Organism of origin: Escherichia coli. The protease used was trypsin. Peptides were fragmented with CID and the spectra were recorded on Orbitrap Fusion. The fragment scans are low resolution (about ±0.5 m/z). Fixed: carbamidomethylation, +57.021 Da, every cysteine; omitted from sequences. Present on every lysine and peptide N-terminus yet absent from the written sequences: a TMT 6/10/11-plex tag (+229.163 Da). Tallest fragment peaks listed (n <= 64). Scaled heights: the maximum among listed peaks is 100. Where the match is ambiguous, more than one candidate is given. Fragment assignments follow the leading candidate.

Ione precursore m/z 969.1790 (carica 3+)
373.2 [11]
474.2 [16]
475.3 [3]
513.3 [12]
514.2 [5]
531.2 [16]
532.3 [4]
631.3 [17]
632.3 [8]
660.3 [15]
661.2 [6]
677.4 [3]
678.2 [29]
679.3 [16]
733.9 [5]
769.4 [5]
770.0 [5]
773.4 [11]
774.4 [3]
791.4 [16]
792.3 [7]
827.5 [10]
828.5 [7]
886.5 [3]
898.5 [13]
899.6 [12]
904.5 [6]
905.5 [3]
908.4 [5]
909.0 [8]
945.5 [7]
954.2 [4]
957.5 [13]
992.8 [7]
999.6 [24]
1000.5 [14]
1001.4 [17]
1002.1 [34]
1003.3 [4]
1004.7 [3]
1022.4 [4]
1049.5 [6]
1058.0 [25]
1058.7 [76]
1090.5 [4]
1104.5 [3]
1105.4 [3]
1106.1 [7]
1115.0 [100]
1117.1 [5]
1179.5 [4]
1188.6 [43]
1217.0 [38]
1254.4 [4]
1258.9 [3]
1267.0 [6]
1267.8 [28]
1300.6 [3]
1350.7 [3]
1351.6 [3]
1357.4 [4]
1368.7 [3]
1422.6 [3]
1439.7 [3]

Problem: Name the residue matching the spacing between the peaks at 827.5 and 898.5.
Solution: The residue mass of alanine (A) is 71.0, which matches the gap of 71.0.

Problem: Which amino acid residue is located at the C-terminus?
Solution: R = arginine.

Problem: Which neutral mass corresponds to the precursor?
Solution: Applying (m/z − 1.00728) × 3 yields 2904.515 Da.

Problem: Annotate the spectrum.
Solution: 373.2 y3, 474.2 y4, 475.3 y4 isotope, 513.3 y5-H2O, 514.2 y5-H2O isotope, 531.2 y5, 631.3 b4, 632.3 b4 isotope, 660.3 y6-H2O, 661.2 y6-H2O isotope, 678.2 y6, 679.3 y6 isotope, 733.9 b12++, 769.4 b13++, 773.4 y7-H2O, 791.4 y7, 792.3 y7 isotope, 827.5 b6, 886.5 y8-H2O, 898.5 b7, 904.5 y8, 908.4 b15++, 954.2 y17++, 957.5 y9-H2O, 999.6 b8, 1000.5 b8 isotope, 1001.4 b17++, 1004.7 y18++, 1058.0 b18++, 1090.5 y10, 1115.0 b19++, 1188.6 b20++, 1217.0 b21++, 1267.0 b22++, 1350.7 y12-H2O, 1368.7 y12, 1422.6 y13-NH3, 1439.7 y13

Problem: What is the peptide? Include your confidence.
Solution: TQTAPVATPQELADYDAIIFGTPTR (99%)

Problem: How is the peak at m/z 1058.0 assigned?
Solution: You are looking at b18++ at m/z 1058.0, which corresponds to the first 18 residues (TQTAPVATPQELADYDAI), charge 2+.

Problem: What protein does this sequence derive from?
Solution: NAD(P)H dehydrogenase (quinone) (wrbA, P0A8G6), residues 55 to 79.

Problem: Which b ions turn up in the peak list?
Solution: b4, b6, b7, b8, b12, b13, b15, b17, b18, b19, b20, b21 and b22.